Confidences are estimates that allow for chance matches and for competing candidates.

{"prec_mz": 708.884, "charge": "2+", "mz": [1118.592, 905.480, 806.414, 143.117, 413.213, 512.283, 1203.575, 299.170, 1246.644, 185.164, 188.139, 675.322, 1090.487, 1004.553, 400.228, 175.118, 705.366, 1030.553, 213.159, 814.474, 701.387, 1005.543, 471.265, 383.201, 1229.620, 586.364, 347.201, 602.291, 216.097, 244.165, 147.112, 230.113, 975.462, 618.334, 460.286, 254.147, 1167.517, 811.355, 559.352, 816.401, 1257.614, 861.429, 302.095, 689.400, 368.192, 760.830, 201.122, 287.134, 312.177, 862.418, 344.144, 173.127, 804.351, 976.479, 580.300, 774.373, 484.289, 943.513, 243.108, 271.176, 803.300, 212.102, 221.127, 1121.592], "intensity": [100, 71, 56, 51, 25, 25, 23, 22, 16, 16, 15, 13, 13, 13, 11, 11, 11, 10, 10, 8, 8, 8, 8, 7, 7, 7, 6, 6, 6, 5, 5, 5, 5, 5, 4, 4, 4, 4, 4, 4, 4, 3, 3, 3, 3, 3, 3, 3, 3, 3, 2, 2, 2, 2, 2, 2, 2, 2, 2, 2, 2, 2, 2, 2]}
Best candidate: [Carbamidomethyl]-IQNVVTSFAPQR (good)
Modified residues: carbamidomethylation on the N-terminus; Chemical formula: C62H101N19O19; Monoisotopic mass: 1415.7521 Da; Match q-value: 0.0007; Source protein: Laminin subunit beta-2 (LAMB2, P55268); Neutral mass: 1415.753 Da; Order not fixed by the main ion series: P10-Q11
Peaks accounted for: 143.117 (a1); 173.127 (internal VT-CO); 175.118 (y1); 201.122 (internal VT); 243.108 (internal QN); 271.176 (a2); 299.170 (b2); 383.201 (y3-NH3); 400.228 (y3); 413.213 (b3); 471.265 (y4); 484.289 (a4); 512.283 (b4); 618.334 (y5); 705.366 (y6); 806.414 (y7); 905.480 (y8); 1004.553 (y9); 1118.592 (y10); 1229.620 (y11-NH3); 1246.644 (y11)

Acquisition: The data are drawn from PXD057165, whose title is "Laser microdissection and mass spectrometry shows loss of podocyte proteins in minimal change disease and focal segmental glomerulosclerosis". Sample origin: Homo sapiens. The digesting enzyme was trypsin. Instrument of acquisition: Q Exactive.